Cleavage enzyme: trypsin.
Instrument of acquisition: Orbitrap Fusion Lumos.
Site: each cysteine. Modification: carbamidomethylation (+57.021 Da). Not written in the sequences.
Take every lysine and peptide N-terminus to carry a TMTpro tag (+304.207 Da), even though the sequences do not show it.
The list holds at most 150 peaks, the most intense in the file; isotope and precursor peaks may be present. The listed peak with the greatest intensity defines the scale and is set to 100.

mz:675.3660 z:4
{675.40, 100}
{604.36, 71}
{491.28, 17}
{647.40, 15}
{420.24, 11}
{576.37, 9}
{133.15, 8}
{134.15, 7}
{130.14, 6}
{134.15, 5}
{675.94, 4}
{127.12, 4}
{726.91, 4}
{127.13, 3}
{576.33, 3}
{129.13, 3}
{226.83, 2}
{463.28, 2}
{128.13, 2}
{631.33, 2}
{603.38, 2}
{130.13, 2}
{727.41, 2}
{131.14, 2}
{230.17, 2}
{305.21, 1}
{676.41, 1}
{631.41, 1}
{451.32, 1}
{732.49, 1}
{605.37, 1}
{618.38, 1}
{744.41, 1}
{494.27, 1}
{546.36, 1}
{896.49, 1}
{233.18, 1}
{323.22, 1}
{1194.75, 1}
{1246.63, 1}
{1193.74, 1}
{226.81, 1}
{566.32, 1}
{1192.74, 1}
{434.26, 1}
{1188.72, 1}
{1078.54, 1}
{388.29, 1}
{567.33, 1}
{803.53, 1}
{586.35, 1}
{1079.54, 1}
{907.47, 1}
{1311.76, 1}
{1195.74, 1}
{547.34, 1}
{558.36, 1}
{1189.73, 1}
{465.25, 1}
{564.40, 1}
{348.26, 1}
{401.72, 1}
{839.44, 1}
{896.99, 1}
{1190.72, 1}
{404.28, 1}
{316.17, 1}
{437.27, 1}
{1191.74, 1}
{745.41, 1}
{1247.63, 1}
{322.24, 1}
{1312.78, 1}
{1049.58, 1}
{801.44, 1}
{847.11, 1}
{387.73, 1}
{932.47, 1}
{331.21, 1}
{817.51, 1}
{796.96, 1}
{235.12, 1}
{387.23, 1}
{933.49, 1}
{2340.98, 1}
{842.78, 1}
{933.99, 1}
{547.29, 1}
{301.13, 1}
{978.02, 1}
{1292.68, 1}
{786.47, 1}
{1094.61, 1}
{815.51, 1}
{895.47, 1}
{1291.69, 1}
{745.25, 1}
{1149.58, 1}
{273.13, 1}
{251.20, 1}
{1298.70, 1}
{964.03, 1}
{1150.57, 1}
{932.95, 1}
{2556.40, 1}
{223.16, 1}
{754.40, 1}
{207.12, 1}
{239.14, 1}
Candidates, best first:
#1 GS[Formyl]VSLKEDPAGNYIHYGVR (0.35)
Measured neutral mass: 2697.435 Da
Assigned peaks:
133.15: tag reporter
134.15: tag reporter
130.14: tag reporter
134.15: tag reporter
127.12: tag reporter
726.91: b8++
127.13: tag reporter
576.33: b3
129.13: tag reporter
128.13: tag reporter
631.33: y5
130.13: tag reporter
727.41: b8++ iso1
131.14: tag reporter
305.21: whole tag
744.41: y6
494.27: y4
896.49: b12++
1246.63: y11
1078.54: y9
1079.54: y9 iso1
907.47: y7
896.99: b12++ iso1
316.17: y5++
745.41: y6 iso1
1247.63: y11 iso1
331.21: y3
978.02: b13++
1149.58: y10
1150.57: y10 iso1